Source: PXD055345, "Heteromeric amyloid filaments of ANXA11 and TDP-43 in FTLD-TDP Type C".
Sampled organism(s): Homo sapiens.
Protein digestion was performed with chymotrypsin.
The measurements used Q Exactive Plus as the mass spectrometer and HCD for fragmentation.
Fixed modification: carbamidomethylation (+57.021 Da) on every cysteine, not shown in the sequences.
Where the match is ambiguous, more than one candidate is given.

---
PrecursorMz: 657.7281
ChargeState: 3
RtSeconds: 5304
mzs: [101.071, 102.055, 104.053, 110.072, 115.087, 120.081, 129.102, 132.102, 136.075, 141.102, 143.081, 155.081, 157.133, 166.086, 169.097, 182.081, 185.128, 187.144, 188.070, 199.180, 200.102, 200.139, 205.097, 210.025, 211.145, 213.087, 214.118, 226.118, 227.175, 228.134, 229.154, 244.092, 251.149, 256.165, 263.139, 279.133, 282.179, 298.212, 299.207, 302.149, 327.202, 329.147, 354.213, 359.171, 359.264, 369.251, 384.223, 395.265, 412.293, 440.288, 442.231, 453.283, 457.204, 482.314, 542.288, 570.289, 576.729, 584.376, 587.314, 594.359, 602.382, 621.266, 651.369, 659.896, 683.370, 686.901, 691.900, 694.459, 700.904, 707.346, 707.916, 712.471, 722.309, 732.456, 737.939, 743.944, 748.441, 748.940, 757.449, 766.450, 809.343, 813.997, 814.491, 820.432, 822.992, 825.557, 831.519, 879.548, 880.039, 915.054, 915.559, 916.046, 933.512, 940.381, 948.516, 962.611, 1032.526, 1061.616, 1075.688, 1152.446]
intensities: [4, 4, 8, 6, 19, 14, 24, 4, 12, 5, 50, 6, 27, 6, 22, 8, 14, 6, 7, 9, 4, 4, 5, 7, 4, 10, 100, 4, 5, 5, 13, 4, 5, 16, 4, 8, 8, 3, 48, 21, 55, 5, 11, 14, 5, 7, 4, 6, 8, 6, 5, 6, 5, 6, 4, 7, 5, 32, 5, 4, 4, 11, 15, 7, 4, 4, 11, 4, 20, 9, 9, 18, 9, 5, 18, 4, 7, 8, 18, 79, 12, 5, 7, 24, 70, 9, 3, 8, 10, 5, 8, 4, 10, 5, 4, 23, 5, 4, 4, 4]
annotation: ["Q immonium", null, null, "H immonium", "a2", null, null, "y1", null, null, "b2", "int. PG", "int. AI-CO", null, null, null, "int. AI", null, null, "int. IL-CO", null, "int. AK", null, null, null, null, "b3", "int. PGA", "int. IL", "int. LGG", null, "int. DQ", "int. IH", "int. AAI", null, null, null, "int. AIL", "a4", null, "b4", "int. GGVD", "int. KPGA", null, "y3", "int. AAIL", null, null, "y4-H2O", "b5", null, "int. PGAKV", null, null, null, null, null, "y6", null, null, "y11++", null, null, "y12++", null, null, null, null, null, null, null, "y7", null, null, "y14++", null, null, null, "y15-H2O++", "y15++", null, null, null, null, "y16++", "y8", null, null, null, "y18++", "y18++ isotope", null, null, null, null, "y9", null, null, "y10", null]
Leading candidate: AAAILGGVDQIHIKPGAKVL - 99%
Explained intensity: 60%
Cleavages seen: 14 of 19
Source protein: rRNA 2'-O-methyltransferase fibrillarin (FBL, P22087)
Measured neutral mass: 1970.162 Da